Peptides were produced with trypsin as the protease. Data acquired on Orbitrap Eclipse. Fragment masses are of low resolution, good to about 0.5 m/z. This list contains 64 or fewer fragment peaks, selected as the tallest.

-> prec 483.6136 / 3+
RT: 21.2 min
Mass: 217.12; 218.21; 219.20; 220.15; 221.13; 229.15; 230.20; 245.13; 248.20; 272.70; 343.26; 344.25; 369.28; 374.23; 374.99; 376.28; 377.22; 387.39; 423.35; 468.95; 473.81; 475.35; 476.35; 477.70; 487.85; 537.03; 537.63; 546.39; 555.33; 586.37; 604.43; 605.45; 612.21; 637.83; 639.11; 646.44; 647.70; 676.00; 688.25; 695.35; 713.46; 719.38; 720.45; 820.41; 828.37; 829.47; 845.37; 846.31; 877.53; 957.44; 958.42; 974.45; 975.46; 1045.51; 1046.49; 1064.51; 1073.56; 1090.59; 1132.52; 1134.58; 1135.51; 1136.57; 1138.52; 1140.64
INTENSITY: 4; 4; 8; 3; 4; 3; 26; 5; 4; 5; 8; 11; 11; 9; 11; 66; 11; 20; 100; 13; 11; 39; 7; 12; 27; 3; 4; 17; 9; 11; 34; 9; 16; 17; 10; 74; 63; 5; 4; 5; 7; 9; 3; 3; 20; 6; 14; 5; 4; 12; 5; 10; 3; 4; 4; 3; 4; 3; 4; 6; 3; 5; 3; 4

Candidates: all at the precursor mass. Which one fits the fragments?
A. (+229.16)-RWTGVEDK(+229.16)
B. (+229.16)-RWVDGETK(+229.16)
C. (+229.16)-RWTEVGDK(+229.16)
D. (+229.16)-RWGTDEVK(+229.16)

D, that is, (+229.16)-RWGTDEVK(+229.16).

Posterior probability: 0.99
What each peak is: 423.35 (b5++), 376.28 (y1), 475.35 (y2), 604.43 (y3), 487.85 (b6++), 845.37 (b5), 477.70 (parent-H2O+++), 957.44 (b6-NH3), 377.22 (y1 M+1), 586.37 (y3-H2O), 974.45 (b6), 719.38 (y4), 605.45 (y3 M+1), 555.33 (b2-NH3), 476.35 (y2 M+1), 846.31 (b5 M+1), 958.42 (b6-NH3 M+1), 1073.56 (b7), 877.53 (y6), 975.46 (b6 M+1), 820.41 (y5), 720.45 (y4 M+1)